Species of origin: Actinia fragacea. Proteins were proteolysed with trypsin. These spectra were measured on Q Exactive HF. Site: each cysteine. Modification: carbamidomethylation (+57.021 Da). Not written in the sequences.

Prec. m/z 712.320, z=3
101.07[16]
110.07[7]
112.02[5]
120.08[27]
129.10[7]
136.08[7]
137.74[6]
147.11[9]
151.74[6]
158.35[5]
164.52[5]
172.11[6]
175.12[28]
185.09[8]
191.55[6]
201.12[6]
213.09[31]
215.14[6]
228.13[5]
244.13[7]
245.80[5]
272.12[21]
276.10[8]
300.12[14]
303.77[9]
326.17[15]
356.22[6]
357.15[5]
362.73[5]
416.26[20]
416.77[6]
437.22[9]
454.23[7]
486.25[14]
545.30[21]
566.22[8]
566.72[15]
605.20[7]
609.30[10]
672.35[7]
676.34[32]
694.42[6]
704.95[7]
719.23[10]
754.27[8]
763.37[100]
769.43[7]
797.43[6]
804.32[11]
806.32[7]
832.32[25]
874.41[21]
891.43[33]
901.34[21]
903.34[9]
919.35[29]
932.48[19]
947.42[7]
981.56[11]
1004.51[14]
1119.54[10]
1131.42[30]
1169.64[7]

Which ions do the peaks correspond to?
175.12 is y1, 416.26 is y3, 545.30 is y4, 676.34 is y5, 763.37 is y6, 891.43 is y7, 1004.51 is y8, 1119.54 is y9, 605.20 is b4, 719.23 is b6, 832.32 is b7, 919.35 is b8, 1131.42 is b10, 566.22 is b10++, 874.41 is y7-NH3, 437.22 is y7-H2O++, 901.34 is b8-H2O, 804.32 is a7, 185.09 is SP internal, 201.12 is LS internal, 213.09 is PD internal, 228.13 is GGL internal, 300.12 is SPD internal, 326.17 is PDL internal, 454.23 is PDLQ internal, 101.07 is immonium Q, 110.07 is immonium H, 120.08 is immonium F

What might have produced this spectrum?
FCCHGGLSPDLQSMEQIR
Estimated confidence: confident, 99%

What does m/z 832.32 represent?
The signal at m/z 832.32 is annotated b7: the first 7 residues (FCCHGGL), charge 1+.